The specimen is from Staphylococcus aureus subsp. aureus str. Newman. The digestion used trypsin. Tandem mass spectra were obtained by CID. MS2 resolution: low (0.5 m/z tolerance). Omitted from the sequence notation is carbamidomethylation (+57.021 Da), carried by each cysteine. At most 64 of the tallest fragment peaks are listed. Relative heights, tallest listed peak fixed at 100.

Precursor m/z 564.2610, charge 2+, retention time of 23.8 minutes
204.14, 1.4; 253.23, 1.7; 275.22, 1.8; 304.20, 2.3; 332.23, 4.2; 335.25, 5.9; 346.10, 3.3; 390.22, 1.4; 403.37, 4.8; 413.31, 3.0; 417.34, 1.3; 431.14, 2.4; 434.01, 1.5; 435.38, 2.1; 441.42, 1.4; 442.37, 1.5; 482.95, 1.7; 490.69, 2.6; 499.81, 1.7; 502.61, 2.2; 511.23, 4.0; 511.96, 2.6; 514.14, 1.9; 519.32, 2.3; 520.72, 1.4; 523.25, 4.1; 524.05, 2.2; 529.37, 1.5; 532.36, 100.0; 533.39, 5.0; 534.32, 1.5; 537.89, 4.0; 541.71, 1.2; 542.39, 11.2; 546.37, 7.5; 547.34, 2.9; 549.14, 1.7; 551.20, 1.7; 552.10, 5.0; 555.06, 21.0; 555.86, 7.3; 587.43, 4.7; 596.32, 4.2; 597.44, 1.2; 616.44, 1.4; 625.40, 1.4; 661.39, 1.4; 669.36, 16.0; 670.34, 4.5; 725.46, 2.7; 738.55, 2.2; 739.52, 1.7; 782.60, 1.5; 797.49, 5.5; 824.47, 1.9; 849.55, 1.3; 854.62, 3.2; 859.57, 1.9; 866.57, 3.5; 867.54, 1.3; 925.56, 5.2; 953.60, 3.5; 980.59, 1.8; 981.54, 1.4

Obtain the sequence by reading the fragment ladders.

Converting the precursor at m/z 564.2610 (2+) to neutral mass gives 1126.507 Da.

y series, read from the C-terminus, starting from water plus a proton (19.018):
y2 304.20: +285.18 = a gap consistent with E + R, or V + W
y3 403.37: +99.17 = V
y4 532.36: +128.99 = E
y5 669.36: +137.00 = H
Step from the last y ion to MH+: 458.15 = a gap, left open

b series, read from the N-terminus, beginning at a proton (1.007):
b 346.10: +345.09 = a gap, left open
b 596.32: +250.22 = a gap consistent with H + L/I, or S + Y
b 725.46: +129.14 = E
b 953.60: +228.14 = a gap consistent with D + L/I, or E + V, or M + P, or N + N
Gap from the last b ion to MH+ - H2O: 155.90 = R

Across the two ladders, b 346.10 to the complement of y 669.36: 113.06 = L/I
Across the two ladders, b 953.60 to the complement of y 304.20: 129.28 = E

Together the steps give [345.09 Da]LHEVER, with each open stretch written as its mass. L = Leu or Ile.

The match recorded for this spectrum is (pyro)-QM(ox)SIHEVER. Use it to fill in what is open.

345.09 = (pyro)-QM(ox)S (calculated 345.099)
Calculated mass 1126.508 Da; observed 1126.507 Da.

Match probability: 0.99
Explained peaks: 532.36 -> y4; 555.06 -> precursor-H2O^2; 669.36 -> y5; 335.25 -> y5^2; 925.56 -> a8; 533.39 -> y4 M+1; 403.37 -> y3; 670.34 -> y5 M+1; 596.32 -> b5; 953.60 -> b8; 346.10 -> b3; 725.46 -> b6; 304.20 -> y2; 435.38 -> y7^2; 597.44 -> b5 M+1